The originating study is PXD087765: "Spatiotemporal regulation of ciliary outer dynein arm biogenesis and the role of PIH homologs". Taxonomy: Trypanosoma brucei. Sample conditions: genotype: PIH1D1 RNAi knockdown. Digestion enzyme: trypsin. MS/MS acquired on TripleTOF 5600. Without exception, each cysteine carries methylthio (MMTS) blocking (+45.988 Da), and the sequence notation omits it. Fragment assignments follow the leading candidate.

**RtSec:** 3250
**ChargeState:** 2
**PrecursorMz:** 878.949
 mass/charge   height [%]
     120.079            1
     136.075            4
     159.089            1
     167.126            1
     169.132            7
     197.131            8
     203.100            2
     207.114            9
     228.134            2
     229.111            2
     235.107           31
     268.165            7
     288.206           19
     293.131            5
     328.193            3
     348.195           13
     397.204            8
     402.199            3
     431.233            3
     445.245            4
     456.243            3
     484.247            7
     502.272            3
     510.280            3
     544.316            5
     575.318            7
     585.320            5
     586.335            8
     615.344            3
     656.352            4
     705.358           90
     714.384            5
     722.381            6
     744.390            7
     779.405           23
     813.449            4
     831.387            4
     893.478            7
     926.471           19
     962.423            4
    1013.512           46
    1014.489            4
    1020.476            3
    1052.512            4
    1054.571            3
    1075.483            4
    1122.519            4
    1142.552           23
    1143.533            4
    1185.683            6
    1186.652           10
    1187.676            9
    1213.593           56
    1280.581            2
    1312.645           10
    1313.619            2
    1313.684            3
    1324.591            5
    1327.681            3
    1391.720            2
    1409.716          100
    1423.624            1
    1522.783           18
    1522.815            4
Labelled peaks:
ion	m/z
y_2+	288.206
y_5+	575.318
y_6+	722.381
y_7+	779.405
y_8+	926.471
y_9+	1013.512
y_10+	1142.552
y_11+	1213.593
y_12+	1312.645
y_13+	1409.716
y_13++	705.358
y_14+	1522.783
b_2+	235.107
b_3+	348.195
b_4+	445.245
b_5+	544.316
b_6+	615.344
b_7+	744.390
y_13-H2O+	1391.720
a_2+	207.114
internal-PV-CO	169.132
internal-PV	197.131
internal-PVA	268.165
internal-PVAE	397.204
internal-PVAES	484.247
imm. F	120.079
imm. Y	136.075
Suggested sequence: AYLPVAESFGFTADLR (confident, 99%)
Intensity explained: 79%
Bonds covered: 11 of 15
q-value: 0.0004
Protein's organism: Trypanosoma brucei
Measured neutral mass: 1755.883 Da